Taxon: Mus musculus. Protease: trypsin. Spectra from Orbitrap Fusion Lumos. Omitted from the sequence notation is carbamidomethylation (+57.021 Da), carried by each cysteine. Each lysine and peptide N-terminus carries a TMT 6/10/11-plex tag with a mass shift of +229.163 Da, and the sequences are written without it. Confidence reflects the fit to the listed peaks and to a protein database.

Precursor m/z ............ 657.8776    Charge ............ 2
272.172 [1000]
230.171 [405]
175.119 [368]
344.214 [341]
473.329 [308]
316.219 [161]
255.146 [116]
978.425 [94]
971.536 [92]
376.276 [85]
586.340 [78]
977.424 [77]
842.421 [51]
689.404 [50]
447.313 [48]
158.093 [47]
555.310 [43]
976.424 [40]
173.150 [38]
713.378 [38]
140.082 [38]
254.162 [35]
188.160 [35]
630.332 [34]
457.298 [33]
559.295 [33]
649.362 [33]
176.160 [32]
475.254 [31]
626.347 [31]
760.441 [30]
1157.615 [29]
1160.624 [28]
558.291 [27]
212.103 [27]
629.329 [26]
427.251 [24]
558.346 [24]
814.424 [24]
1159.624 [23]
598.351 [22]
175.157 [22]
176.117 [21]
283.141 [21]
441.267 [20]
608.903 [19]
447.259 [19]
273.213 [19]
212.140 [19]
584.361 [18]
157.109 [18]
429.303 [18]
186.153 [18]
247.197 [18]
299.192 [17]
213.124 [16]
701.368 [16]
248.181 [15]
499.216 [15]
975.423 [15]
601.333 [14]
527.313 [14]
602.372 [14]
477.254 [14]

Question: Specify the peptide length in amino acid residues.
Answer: Residues: 8.

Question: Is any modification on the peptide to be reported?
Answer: The answer is no.

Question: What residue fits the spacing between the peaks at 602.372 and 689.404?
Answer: gap=87.032; residue=serine (S); residue mass=87.032

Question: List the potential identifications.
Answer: NPNASEPK
How sure: firm, 99%

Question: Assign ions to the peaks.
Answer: 230.171 -> cleaved tag, 344.214 -> b1, 473.329 -> y2, 316.219 -> a1, 971.536 -> y7, 376.276 -> y1, 842.421 -> b6, 689.404 -> y4, 555.310 -> b3, 713.378 -> b5, 649.362 -> p-NH3^2+, 626.347 -> b4, 760.441 -> y5, 814.424 -> a6, 598.351 -> a4, 283.141 -> internal-PNA, 441.267 -> b2, 584.361 -> y3-H2O, 499.216 -> internal-PNASE, 527.313 -> a3, 602.372 -> y3

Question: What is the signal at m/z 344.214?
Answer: The peak at m/z 344.214 is assigned to b1, which represents the first residue (N), charge 1+.

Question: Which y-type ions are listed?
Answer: y1, y2, y3, y4, y5 and y7.